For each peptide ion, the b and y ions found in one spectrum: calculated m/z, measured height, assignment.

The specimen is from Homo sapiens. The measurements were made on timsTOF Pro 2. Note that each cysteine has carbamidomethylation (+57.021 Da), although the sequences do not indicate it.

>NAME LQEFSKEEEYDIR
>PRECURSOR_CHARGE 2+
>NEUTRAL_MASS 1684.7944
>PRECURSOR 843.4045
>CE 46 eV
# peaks
242.150 : 958 [b2+] | 288.203 : 1000 [y2+] |
371.193 : 532 [b3+] | 403.230 : 840 [y3+] |
518.261 : 245 [b4+] | 566.293 : 606 [y4+] |
605.293 : 947 [b5+] | 695.336 : 989 [y5+] |
733.388 : 489 [b6+] | 824.378 : 660 [y6+] |
862.430 : 106 [b7+] | 953.421 : 809 [y7+] |
991.473 : 596 [b8+] | 1081.516 : 468 [y8+] |
1168.548 : 670 [y9+] | 1315.616 : 298 [y10+] |
1398.606 : 372 [b11+] | 1444.659 : 106 [y11+]

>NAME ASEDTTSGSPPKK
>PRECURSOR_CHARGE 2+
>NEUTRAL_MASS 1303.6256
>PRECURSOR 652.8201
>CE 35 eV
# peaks
403.146 : 939 [b4+] | 469.313 : 545 [y4+] |
504.194 : 924 [b5+] | 613.367 : 803 [y6+] |
700.399 : 682 [y7+] | 801.446 : 864 [y8+] |
902.494 : 1000 [y9+] | 1017.521 : 409 [y10+] |
1146.564 : 742 [y11+] | 1233.596 : 621 [y12+]

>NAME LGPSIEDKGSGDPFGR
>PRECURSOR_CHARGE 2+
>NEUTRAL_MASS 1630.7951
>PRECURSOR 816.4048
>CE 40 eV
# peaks
476.262 : 596 [y4+] | 597.324 : 481 [b6+] |
648.310 : 481 [y6+] | 712.351 : 1000 [b7+] |
735.342 : 625 [y7+] | 792.363 : 586 [y8+] |
840.446 : 683 [b8+] | 920.458 : 625 [y9+] |
984.500 : 808 [b10+] | 1041.521 : 654 [b11+] |
1156.548 : 327 [b12+] | 1164.528 : 202 [y11+]

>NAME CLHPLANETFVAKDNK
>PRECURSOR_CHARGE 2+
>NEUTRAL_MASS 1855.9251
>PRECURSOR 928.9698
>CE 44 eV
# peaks
411.181 : 530 [b3+] | 504.278 : 403 [y4+] |
674.383 : 209 [y6+] | 1051.542 : 575 [y9+] |
1165.585 : 560 [y10+] | 1282.625 : 873 [b11+] |
1446.759 : 1000 [y13+]

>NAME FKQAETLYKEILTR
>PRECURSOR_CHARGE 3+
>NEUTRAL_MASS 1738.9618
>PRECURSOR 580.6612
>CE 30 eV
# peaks
276.167 : 419 [y2+] | 276.171 : 576 [b2+] |
380.240 : 1000 [y6++] | 389.251 : 187 [y3+] |
404.229 : 291 [b3+] | 461.771 : 630 [y7++] |
502.335 : 266 [y4+] | 518.313 : 177 [y8++] |
568.837 : 394 [y9++] | 619.824 : 379 [b10++] |
631.377 : 310 [y5+] | 633.359 : 522 [y10++] |
668.877 : 502 [y11++] | 676.366 : 562 [b11++] |
732.906 : 754 [y12++] | 732.909 : 601 [b12++] |
759.472 : 296 [y6+] | 796.954 : 133 [y13++] |
818.441 : 236 [b7+] | 922.536 : 365 [y7+] |
981.504 : 217 [b8+] | 1109.599 : 103 [b9+] |
1136.667 : 458 [y9+]